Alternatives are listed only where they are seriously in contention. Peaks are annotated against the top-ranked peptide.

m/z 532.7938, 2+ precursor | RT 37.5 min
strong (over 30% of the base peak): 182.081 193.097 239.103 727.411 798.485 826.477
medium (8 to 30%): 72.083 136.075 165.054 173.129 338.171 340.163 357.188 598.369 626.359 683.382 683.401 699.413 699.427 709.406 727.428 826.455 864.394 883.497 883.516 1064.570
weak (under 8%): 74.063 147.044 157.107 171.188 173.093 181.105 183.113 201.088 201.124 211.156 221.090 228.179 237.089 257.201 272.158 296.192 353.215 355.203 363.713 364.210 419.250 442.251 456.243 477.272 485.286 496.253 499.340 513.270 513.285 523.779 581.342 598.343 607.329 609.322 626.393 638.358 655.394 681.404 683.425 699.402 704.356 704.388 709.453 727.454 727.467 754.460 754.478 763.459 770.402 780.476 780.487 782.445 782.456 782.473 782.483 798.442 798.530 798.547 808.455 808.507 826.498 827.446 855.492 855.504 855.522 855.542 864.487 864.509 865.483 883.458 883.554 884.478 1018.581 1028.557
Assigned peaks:
y1 182.08
y2 239.10
y3 338.17
y6 609.32
y8 864.49
b2 201.09
b3 357.19
b5 513.29
b6 626.36
b7 727.41
b7++ 364.21
b8 826.48
b9 883.50
b9++ 442.25
y2-H2O 221.09
b3-NH3 340.16
b5-NH3 496.25
b7-H2O 709.41
b7-H2O++ 355.20
b8-H2O 808.46
b9-H2O 865.48
a2 173.09
a5 485.29
a6 598.37
a7 699.41
a8 798.49
a9 855.50
p-H2O++ 523.78
p 1064.57
internal TV-CO 173.13
internal TV-H2O 183.11
internal TV 201.12
internal GLT 272.16
Imm-V 72.08
Imm-Y 136.08
Likeliest peptide: AERVGLTVGY
Conf.: 99%
Runners-up: nothing close
Modified residues: none
Formula: C47H77N13O15
Mass error: +6.4 ppm
Matched intensity: 62%
Source protein: Putative ATP-dependent RNA helicase DHX57 (DHX57, Q6P158)
Location: 618-627
Order not shown by the fragments: A1-E2

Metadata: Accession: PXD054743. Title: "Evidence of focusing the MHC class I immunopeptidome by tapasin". The sample is from Homo sapiens. Recorded for this sample: strain: LCL 721.220; material: B-lymphoblast cell line; genotype: HLA-B*44:02 with tapasin; extract: MHC class I immunoaffinity purified peptides, acid eluted; fraction: 5. No digest: the peptides were measured without adding a protease. Instrument of acquisition: TripleTOF 5600.